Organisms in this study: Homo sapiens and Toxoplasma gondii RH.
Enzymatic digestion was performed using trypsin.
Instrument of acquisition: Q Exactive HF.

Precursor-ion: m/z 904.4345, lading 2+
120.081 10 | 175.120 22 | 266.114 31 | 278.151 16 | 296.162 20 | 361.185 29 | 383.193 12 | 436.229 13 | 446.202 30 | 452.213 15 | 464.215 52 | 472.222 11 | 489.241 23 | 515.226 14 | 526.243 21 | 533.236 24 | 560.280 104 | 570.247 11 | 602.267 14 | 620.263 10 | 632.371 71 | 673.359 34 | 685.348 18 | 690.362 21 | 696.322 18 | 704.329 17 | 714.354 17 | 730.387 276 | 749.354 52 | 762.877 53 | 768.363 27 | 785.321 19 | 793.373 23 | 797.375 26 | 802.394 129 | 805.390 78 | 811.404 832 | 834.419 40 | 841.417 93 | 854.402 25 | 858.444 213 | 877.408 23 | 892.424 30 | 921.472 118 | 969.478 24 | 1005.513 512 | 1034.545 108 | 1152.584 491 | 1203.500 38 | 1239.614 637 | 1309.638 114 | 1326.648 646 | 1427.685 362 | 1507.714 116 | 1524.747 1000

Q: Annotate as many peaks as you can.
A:
m/z 175.120: y1 +R
m/z 361.185: y3 +GE
m/z 489.241: y4 +Q
m/z 560.280: y5 +A
m/z 673.359: y6 +L
m/z 730.387: y7 +G
m/z 858.444: y8 +Q
m/z 1005.513: y9 +F
m/z 1152.584: y10 +F
m/z 1239.614: y11 +S
m/z 1326.648: y12 +S
m/z 1427.685: y13 +T
m/z 714.354: y13^2+
m/z 1524.747: y14 +P
m/z 762.877: y14^2+
m/z 811.404: y15^2+ +P
m/z 841.417: y8-17
m/z 1507.714: y14-17
m/z 802.394: y15-18^2+
m/z 266.114: b3-18
m/z 464.215: b5-18
m/z 278.151: int(PPT-18)
m/z 296.162: int(PPT)
m/z 383.193: int(PPTS)
m/z 120.081: F immonium

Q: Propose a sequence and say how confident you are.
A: EGPPTSSFFQGLAQGER
Reliability: firm
Other contenders: none close